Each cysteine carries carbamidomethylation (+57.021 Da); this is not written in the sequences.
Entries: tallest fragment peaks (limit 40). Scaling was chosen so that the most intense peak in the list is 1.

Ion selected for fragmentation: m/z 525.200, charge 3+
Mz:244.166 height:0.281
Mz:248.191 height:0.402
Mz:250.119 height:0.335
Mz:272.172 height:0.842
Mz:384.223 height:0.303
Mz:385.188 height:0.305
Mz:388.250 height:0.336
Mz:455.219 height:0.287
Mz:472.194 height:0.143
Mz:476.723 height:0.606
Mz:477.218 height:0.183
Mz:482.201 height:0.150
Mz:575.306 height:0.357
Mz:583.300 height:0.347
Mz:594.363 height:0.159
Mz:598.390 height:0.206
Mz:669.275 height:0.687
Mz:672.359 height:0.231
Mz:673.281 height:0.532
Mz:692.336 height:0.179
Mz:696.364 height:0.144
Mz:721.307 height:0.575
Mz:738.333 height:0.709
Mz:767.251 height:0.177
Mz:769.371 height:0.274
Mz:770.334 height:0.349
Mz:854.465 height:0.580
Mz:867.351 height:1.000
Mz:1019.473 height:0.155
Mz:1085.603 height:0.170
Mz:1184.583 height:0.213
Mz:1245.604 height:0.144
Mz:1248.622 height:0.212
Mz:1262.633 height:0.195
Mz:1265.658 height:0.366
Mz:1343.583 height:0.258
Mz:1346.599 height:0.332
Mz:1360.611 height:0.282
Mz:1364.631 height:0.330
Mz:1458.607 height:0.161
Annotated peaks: y2 at 244.166, y4-H3PO4 at 384.223, y4 at 482.201, y6-H3PO4 at 594.363, y6 at 692.336
What it could be:
1) QS[Phospho]PGHQS[Phospho]PLAS[Phospho]PK: uncertain
Measured neutral mass: 1572.578 Da

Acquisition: This one is from Homo sapiens. The digesting enzyme was trypsin. The instrument was Q Exactive HF-X. Fragment m/z values are singly charged equivalents where a charge could be assigned, and as recorded otherwise.